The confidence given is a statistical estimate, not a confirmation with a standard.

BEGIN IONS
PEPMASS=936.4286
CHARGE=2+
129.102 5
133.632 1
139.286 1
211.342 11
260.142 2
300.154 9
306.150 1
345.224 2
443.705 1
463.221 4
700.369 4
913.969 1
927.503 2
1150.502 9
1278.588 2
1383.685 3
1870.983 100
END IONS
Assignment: DAIYMKPDFSDEDGIR
Est. probability: 0.90
Alternatives: none in contention
PTMs: none | Intensity explained: 16% | Backbone bonds with an ion: 5 of 15 | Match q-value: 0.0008 | Source protein: Uncharacterized ABC transporter ATP-binding protein YkpA (ykpA, O31716) | Stretches of unproven order: D1-I3, P7-D13, G14-R16
Annotated peaks: 300.154 b(3), 345.224 y(3), 463.221 b(4), 1150.502 y(10), 1278.588 y(11)

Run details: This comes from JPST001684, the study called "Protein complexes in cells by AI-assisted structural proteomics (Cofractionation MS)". The sample is from Bacillus subtilis subsp. subtilis str. 168. Recorded for this sample: strain: 168. Enzyme: trypsin. The instrument in this experiment was Q Exactive.